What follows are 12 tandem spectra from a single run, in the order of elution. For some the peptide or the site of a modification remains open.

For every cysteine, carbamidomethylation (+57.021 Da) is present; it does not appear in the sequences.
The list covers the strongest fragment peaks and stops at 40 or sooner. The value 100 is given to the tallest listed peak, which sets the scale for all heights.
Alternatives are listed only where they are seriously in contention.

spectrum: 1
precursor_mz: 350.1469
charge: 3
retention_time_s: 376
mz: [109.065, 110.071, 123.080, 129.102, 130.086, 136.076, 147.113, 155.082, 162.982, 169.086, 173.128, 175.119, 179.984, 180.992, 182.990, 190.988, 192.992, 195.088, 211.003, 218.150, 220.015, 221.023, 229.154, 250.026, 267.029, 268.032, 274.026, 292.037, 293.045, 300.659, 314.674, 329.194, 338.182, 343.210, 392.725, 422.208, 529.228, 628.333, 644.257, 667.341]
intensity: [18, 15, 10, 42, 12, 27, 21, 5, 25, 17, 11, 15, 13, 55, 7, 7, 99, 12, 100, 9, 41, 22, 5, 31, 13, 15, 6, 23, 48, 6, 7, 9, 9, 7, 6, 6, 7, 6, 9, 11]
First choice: PSGYDGHCR
Certainty: 0.55
Lower-ranked matches: another sequence or form (prob. 0.45)
Peak identities: y1 = 175.119; y4 = 529.228; y5 = 644.257; H immonium = 110.071; Y immonium = 136.076

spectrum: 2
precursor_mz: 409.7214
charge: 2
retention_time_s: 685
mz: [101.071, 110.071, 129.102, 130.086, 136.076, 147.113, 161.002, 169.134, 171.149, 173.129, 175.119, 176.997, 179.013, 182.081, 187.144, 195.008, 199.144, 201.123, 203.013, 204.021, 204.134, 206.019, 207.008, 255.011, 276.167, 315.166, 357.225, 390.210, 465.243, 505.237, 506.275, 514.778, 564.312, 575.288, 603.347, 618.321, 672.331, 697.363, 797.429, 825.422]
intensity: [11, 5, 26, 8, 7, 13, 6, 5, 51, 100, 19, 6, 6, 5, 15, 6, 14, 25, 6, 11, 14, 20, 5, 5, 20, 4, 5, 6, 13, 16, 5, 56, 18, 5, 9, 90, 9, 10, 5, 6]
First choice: TVLN(+0.98)NTR
Certainty: 0.95
Intensity explained: 41%
Order taken from the database: T1-V2
Peak identities: y1 = 175.119; y2 = 276.167; y3 = 390.210; y4 = 505.237; y5 = 618.321; b2 = 201.123; a2 = 173.129

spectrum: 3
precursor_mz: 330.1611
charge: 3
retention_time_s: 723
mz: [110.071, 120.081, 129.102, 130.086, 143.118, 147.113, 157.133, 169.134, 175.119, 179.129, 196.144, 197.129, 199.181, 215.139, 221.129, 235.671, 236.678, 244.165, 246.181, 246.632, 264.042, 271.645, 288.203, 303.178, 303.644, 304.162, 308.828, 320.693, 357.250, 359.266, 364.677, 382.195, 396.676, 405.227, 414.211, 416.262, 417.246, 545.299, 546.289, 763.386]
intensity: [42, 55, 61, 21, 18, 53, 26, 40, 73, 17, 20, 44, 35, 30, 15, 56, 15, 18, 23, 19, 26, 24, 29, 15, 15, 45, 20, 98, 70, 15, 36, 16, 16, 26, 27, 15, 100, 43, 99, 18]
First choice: PVADHM(+15.99)FR
Certainty: 0.30
Lower-ranked matches: another sequence or form (prob. 0.70)
Peak identities: y1 = 175.119; y4(2+) = 303.644; y6(2+) = 396.676; b2 = 197.129; y3-CH4SO = 405.227; y4-CH4SO(2+) = 271.645; y6-CH4SO(2+) = 364.677; a2 = 169.134; precursor-CH4SO(3+) = 308.828; H immonium = 110.071; F immonium = 120.081

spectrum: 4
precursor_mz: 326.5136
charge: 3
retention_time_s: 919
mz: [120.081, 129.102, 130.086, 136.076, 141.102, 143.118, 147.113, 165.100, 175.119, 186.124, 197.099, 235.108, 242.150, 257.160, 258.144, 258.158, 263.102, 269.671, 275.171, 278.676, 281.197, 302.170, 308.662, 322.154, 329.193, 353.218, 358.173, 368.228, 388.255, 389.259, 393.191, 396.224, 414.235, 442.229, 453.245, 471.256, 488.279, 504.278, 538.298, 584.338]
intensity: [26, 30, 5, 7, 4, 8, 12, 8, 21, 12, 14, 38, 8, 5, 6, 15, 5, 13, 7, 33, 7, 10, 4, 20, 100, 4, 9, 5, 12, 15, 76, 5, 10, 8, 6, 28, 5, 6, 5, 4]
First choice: GKLDGIAM(+15.99)R as its M+1 isotope
Certainty: 0.99
Intensity explained: 55%
Order taken from the database: G1-K2, L3-D4
Peak identities: y1 = 175.119; y2 = 322.154; y3 = 393.191; y3(2+) = 197.099; b2 = 186.124; b4 = 414.235; b5 = 471.256; b6 = 584.338; y2-CH4SO = 258.158; y3-CH4SO = 329.193; y3-CH4SO(2+) = 165.100; b3-H2O = 281.197; b3-H2O(2+) = 141.102; b4-H2O = 396.224; b5-H2O = 453.245; int(GIA) = 242.150

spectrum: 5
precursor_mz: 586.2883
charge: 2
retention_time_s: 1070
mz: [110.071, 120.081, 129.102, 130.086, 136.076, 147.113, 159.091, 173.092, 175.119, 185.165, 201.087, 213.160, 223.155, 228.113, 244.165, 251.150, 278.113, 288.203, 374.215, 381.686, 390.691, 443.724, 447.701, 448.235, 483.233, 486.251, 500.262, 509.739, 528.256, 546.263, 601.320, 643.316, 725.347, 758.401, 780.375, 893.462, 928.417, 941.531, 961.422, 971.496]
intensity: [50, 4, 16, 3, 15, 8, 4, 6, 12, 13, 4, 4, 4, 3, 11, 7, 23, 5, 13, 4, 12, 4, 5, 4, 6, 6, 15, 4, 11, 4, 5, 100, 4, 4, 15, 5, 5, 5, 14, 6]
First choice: AEGFEKEHPK
Certainty: 0.45
Lower-ranked matches: another sequence or form (prob. 0.55)
Peak identities: y1 = 147.113; y2 = 244.165; y8 = 971.496; y8(2+) = 486.251; b2 = 201.087; b8 = 928.417; y1-H2O = 129.102; y1-NH3 = 130.086; a2 = 173.092; H immonium = 110.071; F immonium = 120.081

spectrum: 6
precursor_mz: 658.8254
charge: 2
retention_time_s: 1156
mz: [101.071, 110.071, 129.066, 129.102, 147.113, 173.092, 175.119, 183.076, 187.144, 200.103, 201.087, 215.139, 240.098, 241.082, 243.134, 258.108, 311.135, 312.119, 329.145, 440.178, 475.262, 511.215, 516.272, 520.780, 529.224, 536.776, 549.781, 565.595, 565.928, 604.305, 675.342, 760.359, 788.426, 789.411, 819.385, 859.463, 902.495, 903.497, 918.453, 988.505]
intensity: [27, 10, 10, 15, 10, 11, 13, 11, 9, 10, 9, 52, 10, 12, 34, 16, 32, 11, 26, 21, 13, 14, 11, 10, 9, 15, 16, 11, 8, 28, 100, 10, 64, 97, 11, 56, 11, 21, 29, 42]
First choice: Q(+0.98)AQEAIAEQATR
Certainty: 0.85
Lower-ranked matches: QAQ(+0.98)EAIAEQATR (prob. 0.10)
The site of the modification is ambiguous.
Intensity explained: 58%
Order taken from the database: Q1-A2, Q9-T11
Peak identities for the first candidate: y1 = 175.119; y4 = 475.262; y5 = 604.305; y6 = 675.342; y7 = 788.426; y8 = 859.463; y9 = 988.505; b2 = 201.087; b3 = 329.145; b5 = 529.224; y10-H2O(2+) = 549.781; b2-H2O = 183.076; b3-H2O = 311.135; b3-NH3 = 312.119; b4-H2O = 440.178; b5-H2O = 511.215; a2 = 173.092; int(AQ) = 200.103; int(QE-H2O) = 240.098; int(QE) = 258.108; Q immonium = 101.071

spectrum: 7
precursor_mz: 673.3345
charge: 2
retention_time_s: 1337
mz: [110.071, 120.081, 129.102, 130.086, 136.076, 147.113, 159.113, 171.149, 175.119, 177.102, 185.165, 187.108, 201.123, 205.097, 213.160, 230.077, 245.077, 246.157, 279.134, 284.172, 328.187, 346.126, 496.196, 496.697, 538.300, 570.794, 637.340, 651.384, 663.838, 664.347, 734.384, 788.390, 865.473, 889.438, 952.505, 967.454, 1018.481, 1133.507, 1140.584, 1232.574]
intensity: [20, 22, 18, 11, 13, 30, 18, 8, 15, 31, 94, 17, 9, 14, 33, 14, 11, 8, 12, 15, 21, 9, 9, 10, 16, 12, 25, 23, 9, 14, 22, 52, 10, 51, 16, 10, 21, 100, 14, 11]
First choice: LVDETN(+0.98)GQELAR
Certainty: 0.70
Lower-ranked matches: LVDETNGQ(+0.98)ELAR (prob. 0.15)
The site of the modification is ambiguous.
Peak identities for the first candidate: y1 = 175.119; y2 = 246.157; y7 = 788.390; y8 = 889.438; y9 = 1018.481; y10 = 1133.507; y11 = 1232.574; b2 = 213.160; b3 = 328.187; a2 = 185.165; int(DE) = 245.077; int(DET) = 346.126

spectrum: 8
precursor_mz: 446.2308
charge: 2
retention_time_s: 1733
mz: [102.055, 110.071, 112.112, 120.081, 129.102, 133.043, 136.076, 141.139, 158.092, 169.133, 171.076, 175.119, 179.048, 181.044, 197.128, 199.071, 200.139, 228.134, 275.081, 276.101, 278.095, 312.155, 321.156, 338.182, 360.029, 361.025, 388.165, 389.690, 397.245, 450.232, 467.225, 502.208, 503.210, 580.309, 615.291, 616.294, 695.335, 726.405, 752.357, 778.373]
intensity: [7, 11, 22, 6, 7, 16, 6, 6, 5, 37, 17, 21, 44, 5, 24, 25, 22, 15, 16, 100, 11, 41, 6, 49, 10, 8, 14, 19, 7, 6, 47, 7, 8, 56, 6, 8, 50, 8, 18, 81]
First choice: (+26.02)-LGDIEYR
Certainty: 0.80
Lower-ranked matches: another sequence or form (prob. 0.20)
Peak identities: y1 = 175.119; y2 = 338.182; y3 = 467.225; y4 = 580.309; y5 = 695.335; y6 = 752.357; b2 = 197.128; b3 = 312.155; y1-NH3 = 158.092; y2-NH3 = 321.156; a1 = 112.112; a2 = 169.133; E immonium = 102.055; Y immonium = 136.076

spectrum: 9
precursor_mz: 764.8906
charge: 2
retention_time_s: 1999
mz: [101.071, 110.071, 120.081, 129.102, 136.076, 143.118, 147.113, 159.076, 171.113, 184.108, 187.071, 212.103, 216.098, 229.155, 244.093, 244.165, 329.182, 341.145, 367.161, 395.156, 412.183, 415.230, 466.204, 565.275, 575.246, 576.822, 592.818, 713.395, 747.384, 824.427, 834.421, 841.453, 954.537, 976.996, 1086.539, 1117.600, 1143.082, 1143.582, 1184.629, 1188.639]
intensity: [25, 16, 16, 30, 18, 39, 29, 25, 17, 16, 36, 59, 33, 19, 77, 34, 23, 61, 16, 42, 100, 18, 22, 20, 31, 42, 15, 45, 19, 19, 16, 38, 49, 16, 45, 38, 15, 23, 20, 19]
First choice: (+26.02)-ANEAYLQGQLGNPK
Certainty: 0.85
Lower-ranked matches: another sequence or form (prob. 0.15)
Intensity explained: 68%
Order taken from the database: A1-N2, G8-L10, G11-N12
Peak identities: y1 = 147.113; y2 = 244.165; y4 = 415.230; y7 = 713.395; y8 = 841.453; y9 = 954.537; y10 = 1117.600; y11 = 1188.639; b2 = 212.103; b3 = 341.145; b4 = 412.183; b5 = 575.246; y1-H2O = 129.102; y8-NH3 = 824.427; b4-NH3 = 395.156; a2 = 184.108; int(LG-CO) = 143.118; int(LG) = 171.113; int(NE-CO) = 216.098; int(NE) = 244.093; Q immonium = 101.071; Y immonium = 136.076

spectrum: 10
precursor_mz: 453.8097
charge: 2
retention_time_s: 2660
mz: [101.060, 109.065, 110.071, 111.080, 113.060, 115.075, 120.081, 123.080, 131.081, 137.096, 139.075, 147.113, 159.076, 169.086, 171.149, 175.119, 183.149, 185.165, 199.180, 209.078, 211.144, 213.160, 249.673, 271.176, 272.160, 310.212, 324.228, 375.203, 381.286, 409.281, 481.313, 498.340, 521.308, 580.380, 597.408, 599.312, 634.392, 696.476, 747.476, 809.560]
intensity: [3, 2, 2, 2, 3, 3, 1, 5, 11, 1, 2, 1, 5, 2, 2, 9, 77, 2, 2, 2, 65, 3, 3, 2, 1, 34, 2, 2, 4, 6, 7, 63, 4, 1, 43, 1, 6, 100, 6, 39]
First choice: PLVVPILR
Certainty: 0.99
Intensity explained: 87%
Order taken from the database: P5-L7
Peak identities: y1 = 175.119; y4 = 498.340; y4(2+) = 249.673; y5 = 597.408; y6 = 696.476; y7 = 809.560; b2 = 211.144; b3 = 310.212; b4 = 409.281; y2-NH3 = 271.176; y4-NH3 = 481.313; y5-NH3 = 580.380; a2 = 183.149; a4 = 381.286; int(LV-CO) = 185.165; int(LV) = 213.160; int(PIL) = 324.228

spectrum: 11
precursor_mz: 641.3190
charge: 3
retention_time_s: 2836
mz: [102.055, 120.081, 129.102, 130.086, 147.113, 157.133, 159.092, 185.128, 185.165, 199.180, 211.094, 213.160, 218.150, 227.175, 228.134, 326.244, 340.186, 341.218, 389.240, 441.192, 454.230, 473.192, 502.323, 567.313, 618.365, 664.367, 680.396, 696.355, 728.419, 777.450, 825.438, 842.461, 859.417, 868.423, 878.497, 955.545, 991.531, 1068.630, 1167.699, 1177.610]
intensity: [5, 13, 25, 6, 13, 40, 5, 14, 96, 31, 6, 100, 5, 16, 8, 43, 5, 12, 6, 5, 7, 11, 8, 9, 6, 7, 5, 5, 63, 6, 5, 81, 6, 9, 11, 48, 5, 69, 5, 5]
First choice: (+26.02)-HFDEM(+15.99)KDVTIADLFAK
Certainty: 0.35
Lower-ranked matches: another sequence or form (prob. 0.65)
Peak identities: y1 = 147.113; y2 = 218.150; y6 = 664.367; y7 = 777.450; y8 = 878.497; b7(2+) = 473.192; y1-H2O = 129.102; y1-NH3 = 130.086; E immonium = 102.055; F immonium = 120.081

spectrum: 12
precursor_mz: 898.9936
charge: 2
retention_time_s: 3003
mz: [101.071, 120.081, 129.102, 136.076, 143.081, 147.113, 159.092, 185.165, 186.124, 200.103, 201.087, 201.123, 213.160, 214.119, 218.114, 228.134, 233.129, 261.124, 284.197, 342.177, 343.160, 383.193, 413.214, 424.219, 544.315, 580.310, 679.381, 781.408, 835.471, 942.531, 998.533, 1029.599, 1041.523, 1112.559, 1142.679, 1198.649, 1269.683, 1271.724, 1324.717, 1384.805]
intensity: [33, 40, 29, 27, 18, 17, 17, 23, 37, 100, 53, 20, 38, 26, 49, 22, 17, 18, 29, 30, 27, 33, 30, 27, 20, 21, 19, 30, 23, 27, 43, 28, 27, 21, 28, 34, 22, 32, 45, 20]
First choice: VIAPYPLSTPVADIAAQA
Certainty: 0.90
Intensity explained: 44%
Order taken from the database: V1-I2, P4-Y5, P6-T9, P10-D13, I14-A16, Q17-A18
Peak identities: y2 = 218.114; b2 = 213.160; b3 = 284.197; b5 = 544.315; b9 = 942.531; b13 = 1324.717; y2-H2O = 200.103; y2-NH3 = 201.087; y4-H2O = 342.177; y4-NH3 = 343.160; a2 = 185.165; int(PVAD) = 383.193; Q immonium = 101.071; Y immonium = 136.076

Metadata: Digestion of the proteins employed trypsin. Note that the data were acquired on Orbitrap Exploris 480 with HCD fragmentation.